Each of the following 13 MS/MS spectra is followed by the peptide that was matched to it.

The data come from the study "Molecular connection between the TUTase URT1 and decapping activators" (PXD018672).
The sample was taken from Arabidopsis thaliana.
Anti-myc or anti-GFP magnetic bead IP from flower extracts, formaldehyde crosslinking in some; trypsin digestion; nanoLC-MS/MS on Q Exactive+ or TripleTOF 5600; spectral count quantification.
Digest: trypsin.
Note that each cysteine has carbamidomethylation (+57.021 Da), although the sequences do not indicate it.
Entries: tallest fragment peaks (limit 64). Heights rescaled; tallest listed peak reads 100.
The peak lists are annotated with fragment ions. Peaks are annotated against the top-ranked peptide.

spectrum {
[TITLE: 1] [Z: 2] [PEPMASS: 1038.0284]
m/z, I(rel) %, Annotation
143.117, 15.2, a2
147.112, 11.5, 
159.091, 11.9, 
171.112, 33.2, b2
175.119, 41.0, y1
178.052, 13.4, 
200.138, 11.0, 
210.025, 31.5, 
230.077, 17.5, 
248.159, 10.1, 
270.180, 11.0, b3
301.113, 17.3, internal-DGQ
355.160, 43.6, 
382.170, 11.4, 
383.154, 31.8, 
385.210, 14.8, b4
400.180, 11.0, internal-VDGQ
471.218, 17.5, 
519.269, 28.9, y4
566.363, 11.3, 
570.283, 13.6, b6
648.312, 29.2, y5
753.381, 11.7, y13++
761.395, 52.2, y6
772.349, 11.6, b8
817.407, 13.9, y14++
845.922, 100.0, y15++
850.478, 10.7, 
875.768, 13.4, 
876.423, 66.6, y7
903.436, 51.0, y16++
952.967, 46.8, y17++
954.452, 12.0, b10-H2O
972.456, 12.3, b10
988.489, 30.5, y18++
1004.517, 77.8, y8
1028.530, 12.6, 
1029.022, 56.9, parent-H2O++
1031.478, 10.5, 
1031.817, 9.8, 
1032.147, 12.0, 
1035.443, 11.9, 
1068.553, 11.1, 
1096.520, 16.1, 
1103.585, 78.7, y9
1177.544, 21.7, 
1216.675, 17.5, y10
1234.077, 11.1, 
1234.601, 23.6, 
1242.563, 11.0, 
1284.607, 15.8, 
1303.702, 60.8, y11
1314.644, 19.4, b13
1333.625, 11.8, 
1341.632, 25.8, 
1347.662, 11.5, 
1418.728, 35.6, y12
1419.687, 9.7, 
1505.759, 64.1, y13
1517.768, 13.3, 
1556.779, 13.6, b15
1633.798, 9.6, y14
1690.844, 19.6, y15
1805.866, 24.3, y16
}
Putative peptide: VAVDGQSDSIVKDIENMVR
Confidence: 99%
Also possible: none
Mods: none | Share of listed intensity explained: 69% | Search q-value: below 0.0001 | Precursor neutral mass: 2074.042 Da | Stretches of unproven order: N16-V18

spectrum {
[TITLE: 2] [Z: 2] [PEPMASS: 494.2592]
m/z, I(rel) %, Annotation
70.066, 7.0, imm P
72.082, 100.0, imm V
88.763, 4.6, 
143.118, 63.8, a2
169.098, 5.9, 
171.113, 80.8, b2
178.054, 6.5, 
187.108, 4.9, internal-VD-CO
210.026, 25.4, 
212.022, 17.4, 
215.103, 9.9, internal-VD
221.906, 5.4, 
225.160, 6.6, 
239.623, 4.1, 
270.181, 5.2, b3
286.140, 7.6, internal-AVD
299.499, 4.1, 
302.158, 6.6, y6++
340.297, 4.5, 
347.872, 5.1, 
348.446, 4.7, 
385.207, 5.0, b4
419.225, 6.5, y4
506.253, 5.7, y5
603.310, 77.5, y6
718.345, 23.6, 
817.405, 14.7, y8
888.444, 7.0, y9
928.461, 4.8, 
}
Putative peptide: VAVDPSGQSK
Confidence: 99%
Also possible: none
Mods: none | Share of listed intensity explained: 77% | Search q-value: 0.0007 | Precursor neutral mass: 986.504 Da | Stretches of unproven order: G7-K10

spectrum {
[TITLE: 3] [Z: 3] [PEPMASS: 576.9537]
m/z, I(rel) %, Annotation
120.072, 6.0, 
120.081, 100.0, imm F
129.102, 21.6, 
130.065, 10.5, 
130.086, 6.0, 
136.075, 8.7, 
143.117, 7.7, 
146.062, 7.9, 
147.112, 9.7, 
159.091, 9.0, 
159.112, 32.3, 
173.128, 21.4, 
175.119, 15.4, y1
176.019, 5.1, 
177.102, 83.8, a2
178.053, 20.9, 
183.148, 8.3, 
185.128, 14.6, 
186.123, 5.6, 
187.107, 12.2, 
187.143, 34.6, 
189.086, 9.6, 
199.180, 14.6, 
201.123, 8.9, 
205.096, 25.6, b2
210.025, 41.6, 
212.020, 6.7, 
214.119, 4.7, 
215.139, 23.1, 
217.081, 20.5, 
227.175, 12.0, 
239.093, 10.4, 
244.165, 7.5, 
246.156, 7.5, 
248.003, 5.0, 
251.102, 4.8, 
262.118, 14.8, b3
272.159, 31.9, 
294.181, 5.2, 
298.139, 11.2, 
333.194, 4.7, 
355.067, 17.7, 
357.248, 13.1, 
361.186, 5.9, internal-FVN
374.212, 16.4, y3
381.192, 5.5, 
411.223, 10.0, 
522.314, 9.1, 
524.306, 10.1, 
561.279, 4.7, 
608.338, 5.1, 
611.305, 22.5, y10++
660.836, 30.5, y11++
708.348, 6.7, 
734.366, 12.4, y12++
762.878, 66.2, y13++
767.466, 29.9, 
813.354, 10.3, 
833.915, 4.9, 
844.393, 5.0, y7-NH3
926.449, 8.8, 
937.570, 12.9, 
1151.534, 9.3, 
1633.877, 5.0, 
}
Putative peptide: GFGFVNFVSREDAQR
Confidence: 90%
Also possible: none
Mods: none | Share of listed intensity explained: 39% | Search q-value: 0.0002 | Precursor neutral mass: 1727.839 Da | Stretches of unproven order: G1-F2, N6-D12, A13-Q14

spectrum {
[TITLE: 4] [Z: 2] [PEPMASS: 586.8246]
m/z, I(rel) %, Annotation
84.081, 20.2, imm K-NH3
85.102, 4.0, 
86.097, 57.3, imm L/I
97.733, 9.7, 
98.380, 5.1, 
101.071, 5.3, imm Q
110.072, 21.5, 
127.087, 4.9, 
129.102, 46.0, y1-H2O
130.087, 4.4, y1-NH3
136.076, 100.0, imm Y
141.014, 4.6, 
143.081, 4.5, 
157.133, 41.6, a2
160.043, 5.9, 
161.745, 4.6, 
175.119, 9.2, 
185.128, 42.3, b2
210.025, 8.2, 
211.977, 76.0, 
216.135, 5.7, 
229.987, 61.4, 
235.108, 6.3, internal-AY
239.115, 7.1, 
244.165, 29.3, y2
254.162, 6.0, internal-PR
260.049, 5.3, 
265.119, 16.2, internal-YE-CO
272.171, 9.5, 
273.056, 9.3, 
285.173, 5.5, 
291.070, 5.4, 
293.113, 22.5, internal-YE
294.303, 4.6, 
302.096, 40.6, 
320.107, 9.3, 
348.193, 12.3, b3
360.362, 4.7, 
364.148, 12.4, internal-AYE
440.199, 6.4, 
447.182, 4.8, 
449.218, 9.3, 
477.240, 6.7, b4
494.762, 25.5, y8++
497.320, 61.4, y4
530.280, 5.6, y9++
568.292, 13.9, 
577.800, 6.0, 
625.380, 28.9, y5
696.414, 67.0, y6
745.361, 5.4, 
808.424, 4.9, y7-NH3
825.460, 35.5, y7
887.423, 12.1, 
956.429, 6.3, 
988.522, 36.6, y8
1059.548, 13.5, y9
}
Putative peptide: LAYEAQPRPK
Confidence: 99%
Also possible: none
Mods: none | Share of listed intensity explained: 64% | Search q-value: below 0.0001 | Precursor neutral mass: 1171.635 Da | Stretches of unproven order: P7-R8, P9-K10

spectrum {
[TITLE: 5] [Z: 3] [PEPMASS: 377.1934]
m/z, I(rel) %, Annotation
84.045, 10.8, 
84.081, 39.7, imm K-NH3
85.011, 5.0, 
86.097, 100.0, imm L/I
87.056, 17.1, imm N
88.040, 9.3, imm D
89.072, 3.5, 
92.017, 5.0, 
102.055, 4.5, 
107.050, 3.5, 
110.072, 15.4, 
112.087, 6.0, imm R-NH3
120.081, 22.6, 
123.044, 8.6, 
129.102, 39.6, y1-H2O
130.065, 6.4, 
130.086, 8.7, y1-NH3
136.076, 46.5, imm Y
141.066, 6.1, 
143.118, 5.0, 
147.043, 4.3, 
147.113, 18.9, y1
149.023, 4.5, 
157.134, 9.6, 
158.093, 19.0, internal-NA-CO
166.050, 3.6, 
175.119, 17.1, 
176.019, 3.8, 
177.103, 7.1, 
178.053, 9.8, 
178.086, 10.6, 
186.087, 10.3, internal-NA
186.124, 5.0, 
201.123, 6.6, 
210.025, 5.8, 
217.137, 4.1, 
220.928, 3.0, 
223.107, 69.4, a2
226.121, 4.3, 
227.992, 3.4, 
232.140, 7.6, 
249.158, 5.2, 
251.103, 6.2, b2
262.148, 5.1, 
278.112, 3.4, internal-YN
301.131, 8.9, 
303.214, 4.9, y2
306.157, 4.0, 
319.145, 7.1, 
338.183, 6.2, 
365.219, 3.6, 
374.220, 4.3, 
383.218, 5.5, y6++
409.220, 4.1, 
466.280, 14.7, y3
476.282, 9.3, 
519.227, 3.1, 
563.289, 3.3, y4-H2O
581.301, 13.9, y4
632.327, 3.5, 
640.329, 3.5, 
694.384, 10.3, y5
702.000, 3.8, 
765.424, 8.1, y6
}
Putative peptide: SYNALDYRK
Confidence: 99%
Also possible: none
Mods: none | Share of listed intensity explained: 62% | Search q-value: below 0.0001 | Precursor neutral mass: 1128.558 Da | Stretches of unproven order: S1-Y2

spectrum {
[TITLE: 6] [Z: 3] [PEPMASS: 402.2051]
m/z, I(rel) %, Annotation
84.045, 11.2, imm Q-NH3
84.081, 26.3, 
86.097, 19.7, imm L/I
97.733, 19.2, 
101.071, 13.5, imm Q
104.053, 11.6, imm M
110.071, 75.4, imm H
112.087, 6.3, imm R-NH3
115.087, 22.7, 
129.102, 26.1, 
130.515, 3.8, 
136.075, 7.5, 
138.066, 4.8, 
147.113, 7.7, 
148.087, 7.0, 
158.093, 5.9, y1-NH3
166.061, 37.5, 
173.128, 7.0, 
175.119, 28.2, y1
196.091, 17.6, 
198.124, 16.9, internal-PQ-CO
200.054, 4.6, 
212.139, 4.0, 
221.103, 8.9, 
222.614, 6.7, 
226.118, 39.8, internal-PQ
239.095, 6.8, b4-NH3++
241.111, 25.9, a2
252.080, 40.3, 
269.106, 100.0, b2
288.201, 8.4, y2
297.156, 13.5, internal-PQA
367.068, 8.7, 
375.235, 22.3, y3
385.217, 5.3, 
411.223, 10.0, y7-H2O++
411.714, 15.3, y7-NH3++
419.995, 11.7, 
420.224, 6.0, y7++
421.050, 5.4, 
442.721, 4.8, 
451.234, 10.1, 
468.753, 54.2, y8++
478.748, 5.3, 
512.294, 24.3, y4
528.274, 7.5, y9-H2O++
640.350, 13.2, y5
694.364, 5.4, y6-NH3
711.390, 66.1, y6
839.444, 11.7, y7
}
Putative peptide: MHPQAQHSLR
Confidence: 99%
Also possible: none
Mods: none | Share of listed intensity explained: 67% | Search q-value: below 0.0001 | Precursor neutral mass: 1203.593 Da | Stretches of unproven order: M1-H2

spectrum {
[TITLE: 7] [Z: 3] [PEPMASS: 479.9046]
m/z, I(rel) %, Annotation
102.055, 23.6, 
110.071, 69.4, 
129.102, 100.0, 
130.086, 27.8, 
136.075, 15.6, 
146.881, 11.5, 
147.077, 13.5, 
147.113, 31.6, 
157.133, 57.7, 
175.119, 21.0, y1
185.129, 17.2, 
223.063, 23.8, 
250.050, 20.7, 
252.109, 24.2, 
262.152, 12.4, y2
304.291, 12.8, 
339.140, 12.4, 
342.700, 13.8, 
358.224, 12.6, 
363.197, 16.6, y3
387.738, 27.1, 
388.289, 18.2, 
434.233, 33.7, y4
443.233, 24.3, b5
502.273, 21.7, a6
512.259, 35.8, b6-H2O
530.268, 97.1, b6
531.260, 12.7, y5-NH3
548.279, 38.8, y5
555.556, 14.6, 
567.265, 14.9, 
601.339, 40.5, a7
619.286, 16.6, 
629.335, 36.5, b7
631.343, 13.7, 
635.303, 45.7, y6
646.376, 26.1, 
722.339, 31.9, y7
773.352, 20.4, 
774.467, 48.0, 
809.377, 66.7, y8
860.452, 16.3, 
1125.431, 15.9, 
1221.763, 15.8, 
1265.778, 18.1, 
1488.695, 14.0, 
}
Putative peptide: RGSAASVSSSNATSR
Confidence: 99%
Also possible: none
Mods: none | Share of listed intensity explained: 41% | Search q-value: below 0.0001 | Precursor neutral mass: 1436.692 Da | Stretches of unproven order: R1-A5

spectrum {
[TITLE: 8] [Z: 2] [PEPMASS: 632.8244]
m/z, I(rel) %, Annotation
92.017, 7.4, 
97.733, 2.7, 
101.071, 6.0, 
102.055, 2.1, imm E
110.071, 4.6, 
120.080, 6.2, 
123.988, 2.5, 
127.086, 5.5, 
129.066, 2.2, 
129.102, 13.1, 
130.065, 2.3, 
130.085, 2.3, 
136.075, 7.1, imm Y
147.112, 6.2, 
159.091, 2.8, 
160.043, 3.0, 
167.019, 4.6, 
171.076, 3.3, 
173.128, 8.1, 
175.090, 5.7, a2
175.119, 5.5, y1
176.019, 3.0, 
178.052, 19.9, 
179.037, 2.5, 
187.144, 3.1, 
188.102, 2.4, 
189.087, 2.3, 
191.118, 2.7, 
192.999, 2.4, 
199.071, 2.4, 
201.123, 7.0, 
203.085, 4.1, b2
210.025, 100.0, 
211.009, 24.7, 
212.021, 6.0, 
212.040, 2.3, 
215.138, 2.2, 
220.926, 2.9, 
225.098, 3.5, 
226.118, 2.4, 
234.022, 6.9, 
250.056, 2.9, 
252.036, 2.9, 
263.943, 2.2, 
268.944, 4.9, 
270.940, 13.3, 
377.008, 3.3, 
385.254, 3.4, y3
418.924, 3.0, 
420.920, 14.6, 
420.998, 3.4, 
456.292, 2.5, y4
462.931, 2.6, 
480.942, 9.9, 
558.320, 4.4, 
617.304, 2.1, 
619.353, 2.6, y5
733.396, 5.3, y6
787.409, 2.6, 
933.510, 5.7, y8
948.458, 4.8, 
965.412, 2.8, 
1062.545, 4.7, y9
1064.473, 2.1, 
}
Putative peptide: AMESLNYAPIR
Confidence: 90%
Also possible: none
Mods: none | Share of listed intensity explained: 12% | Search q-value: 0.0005 | Precursor neutral mass: 1263.634 Da | Stretches of unproven order: A1-M2, S4-L5, P9-I10

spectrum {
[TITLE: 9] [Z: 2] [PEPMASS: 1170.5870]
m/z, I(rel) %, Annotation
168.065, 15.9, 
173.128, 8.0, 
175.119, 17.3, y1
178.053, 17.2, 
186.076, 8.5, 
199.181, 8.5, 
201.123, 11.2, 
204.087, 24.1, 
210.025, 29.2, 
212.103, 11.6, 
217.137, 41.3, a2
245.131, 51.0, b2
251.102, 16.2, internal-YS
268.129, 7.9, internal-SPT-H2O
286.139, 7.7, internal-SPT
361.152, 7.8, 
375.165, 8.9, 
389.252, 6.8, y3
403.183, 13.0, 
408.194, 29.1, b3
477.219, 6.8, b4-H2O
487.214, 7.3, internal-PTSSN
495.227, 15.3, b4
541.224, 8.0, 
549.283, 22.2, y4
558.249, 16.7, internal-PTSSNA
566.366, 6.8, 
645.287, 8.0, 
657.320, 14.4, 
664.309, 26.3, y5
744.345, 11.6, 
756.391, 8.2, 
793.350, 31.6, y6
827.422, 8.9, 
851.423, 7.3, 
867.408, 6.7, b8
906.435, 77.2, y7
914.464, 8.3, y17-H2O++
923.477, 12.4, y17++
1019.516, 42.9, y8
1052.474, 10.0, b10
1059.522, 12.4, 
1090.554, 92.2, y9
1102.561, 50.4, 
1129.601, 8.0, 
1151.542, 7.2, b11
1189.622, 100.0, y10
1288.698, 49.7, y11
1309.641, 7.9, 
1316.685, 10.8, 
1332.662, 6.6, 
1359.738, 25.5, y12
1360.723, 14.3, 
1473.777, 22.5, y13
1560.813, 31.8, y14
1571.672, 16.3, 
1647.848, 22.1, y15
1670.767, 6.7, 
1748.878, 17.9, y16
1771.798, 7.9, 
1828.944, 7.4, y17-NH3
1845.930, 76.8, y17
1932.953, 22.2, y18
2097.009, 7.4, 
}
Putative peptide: MLYSPTSSNAVVAILEDCTIR
Confidence: 99%
Also possible: none
Mods: only the fixed ones | Share of listed intensity explained: 71% | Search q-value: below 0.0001 | Precursor neutral mass: 2339.159 Da | Stretches of unproven order: M1-L2, T19-I20

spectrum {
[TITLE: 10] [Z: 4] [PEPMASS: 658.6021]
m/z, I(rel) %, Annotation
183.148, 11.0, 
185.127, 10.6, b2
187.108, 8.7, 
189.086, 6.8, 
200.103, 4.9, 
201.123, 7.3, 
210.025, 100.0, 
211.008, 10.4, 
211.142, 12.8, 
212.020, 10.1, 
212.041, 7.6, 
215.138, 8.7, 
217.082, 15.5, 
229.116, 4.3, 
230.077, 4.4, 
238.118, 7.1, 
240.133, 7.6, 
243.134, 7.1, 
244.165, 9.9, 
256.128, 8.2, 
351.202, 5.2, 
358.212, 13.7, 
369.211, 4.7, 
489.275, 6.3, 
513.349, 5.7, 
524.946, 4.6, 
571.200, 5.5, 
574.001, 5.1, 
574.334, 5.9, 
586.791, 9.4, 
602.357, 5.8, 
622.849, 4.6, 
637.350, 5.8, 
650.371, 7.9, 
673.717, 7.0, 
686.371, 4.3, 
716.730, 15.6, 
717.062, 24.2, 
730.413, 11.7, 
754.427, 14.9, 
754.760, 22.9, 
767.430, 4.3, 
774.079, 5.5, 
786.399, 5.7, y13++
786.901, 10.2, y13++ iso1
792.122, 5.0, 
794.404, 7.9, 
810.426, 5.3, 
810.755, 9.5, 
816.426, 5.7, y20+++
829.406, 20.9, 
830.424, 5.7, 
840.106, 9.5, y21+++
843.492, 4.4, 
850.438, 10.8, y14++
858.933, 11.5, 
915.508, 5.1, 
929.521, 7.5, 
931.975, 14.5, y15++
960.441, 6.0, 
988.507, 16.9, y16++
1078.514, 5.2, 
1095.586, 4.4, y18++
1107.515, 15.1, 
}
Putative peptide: IAQETILYKDEQLREAQGWIAR
Confidence: 90%
Also possible: none
Mods: none | Share of listed intensity explained: 14% | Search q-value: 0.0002 | Precursor neutral mass: 2630.379 Da | Stretches of unproven order: Q3-E4, T5-I6, D10-R22

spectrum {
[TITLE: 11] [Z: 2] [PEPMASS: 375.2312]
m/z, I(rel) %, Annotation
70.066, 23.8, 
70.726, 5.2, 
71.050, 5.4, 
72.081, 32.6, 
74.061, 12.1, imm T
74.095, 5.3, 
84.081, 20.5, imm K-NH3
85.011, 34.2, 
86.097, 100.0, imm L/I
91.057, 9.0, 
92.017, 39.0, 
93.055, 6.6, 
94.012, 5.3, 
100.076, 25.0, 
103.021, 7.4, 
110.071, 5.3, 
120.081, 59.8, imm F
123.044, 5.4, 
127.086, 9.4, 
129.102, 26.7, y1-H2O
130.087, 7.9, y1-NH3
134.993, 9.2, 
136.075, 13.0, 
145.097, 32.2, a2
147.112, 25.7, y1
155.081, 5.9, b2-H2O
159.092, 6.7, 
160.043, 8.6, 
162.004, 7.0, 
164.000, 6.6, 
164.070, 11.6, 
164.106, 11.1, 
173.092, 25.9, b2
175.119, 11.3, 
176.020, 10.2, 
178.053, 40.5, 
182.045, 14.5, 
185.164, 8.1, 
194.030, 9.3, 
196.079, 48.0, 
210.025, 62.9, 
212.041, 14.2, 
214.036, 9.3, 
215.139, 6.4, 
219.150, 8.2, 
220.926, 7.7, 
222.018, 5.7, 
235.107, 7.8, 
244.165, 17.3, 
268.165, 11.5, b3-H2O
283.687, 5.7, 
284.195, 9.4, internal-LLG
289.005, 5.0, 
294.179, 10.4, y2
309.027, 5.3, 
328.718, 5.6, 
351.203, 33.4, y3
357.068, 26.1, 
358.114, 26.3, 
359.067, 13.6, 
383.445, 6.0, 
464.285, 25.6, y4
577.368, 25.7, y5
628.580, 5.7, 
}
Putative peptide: ATLLGFK
Confidence: 99%
Also possible: none
Mods: none | Share of listed intensity explained: 39% | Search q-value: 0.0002 | Precursor neutral mass: 748.448 Da | Stretches of unproven order: A1-T2

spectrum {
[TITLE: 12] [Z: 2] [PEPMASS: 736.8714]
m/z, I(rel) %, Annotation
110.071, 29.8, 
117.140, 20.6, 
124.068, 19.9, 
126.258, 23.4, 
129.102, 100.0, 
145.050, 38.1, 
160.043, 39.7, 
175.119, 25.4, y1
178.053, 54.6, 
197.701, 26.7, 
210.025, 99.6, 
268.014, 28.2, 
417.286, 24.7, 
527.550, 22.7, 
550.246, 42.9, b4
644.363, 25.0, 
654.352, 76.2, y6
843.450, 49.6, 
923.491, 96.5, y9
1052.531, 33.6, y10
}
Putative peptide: KYEEPTAPPPSTR
Confidence: 90%
Also possible: none
Mods: none | Share of listed intensity explained: 31% | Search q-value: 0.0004 | Precursor neutral mass: 1471.728 Da | Stretches of unproven order: K1-E3, P5-A7, P8-T12

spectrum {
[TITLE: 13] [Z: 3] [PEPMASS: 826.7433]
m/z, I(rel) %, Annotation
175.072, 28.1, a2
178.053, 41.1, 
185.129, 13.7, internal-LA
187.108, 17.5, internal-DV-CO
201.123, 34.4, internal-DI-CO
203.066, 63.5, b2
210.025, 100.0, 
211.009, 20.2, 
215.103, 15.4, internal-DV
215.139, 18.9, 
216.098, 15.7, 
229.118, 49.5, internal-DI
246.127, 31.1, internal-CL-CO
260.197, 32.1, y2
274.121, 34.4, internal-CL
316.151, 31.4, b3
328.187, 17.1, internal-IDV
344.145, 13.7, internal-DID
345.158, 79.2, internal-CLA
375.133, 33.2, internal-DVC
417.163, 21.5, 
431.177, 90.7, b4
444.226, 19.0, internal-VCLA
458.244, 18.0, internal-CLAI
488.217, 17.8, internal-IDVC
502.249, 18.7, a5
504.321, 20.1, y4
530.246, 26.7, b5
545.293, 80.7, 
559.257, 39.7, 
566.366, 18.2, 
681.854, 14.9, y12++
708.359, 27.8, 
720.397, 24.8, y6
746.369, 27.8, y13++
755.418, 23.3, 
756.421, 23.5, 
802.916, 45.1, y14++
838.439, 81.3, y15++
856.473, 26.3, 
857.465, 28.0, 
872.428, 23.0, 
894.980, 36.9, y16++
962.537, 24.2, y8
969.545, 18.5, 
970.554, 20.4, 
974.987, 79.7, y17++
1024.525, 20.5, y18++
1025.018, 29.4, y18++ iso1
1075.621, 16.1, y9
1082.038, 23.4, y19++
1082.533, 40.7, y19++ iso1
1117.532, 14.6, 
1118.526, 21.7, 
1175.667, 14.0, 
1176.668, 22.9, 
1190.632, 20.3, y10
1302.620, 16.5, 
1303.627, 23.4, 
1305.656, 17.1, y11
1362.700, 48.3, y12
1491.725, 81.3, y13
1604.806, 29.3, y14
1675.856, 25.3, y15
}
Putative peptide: SDIDVCLAIEGDDINKSEMLLK
Confidence: 99%
Also possible: none
Mods: only the fixed ones | Share of listed intensity explained: 68% | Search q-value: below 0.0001 | Precursor neutral mass: 2477.208 Da | Stretches of unproven order: S1-D2, N15-K16, S17-E18, M19-L20, L21-K22